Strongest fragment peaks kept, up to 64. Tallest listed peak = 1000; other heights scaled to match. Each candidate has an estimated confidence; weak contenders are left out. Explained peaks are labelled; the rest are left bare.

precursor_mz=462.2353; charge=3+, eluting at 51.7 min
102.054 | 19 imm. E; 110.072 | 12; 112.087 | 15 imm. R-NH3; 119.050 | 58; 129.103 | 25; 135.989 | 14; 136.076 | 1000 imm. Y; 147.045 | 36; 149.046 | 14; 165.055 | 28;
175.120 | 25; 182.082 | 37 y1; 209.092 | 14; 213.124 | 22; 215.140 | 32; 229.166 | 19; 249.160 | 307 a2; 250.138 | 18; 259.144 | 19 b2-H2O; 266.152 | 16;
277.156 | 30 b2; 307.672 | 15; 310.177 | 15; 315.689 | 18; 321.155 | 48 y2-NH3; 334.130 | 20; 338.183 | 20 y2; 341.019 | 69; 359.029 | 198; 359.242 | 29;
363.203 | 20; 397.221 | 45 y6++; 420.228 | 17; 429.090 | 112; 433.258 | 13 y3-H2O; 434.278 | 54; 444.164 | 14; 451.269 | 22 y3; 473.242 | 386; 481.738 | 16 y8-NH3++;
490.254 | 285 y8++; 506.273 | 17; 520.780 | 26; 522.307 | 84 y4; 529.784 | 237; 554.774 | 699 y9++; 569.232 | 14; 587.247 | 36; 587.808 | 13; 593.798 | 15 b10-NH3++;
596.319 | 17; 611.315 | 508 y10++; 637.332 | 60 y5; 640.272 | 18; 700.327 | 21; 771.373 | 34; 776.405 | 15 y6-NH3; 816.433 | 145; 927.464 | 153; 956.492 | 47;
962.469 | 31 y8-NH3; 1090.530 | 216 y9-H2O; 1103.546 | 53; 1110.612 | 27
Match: YLEGERDAIRY - 99%
Modified residues: none; Formula: C61H93N17O20; Monoisotopic mass: 1383.6783 Da; Error: +4.2 ppm; Explained intensity: 62%; Bond coverage: 9 of 10; Measured neutral mass: 1383.684 Da; Residues whose order the peaks leave open: G4-E5

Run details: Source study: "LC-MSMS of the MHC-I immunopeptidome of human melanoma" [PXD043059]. The origin of the sample is Homo sapiens. The sample: extract: MHC class I immunoprecipitated peptides. Protease treatment was omitted before the peptides were measured. Instrument: orbitrap.